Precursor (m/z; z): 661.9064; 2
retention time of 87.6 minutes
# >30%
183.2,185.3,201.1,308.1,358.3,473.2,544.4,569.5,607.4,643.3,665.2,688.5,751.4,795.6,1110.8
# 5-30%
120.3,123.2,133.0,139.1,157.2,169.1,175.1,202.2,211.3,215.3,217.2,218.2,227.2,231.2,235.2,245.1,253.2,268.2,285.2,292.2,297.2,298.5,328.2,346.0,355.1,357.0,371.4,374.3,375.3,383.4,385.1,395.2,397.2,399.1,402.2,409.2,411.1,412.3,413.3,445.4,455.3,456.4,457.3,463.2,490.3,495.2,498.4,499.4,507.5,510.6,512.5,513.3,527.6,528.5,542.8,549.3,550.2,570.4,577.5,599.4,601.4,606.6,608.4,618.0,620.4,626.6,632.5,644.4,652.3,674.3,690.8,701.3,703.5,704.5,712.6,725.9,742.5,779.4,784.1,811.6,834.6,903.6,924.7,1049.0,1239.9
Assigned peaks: {"y1 +R": 175.1, "y4 +PPE": 498.4, "y7 +VTL": 811.6, "y8 +L": 924.7, "b2 +SL": 201.1, "b4 +VV": 399.1, "y1-18": 157.2, "b2-18": 183.2, "b5 or y9^2+": 512.5, "b7 or y6": 712.6}
Suggested sequence: SLVVLVTLPPER
Confidence in the match: 90%
PTMs: none | Elemental formula: C61H107N15O17 | Precursor error: +1.0 ppm | Matched intensity: 11% | Source protein: Periplasmic divalent cation tolerance protein (DR_2294, Q9RS33) | Location: 2-13 | Species: Deinococcus radiodurans | Order not fixed by the main ion series: S1-L2, V6-L8, P9-E11

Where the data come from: The enzyme used for digestion was trypsin. The peptide ions were fragmented by HCD. Fragment tolerance: 0.5 m/z.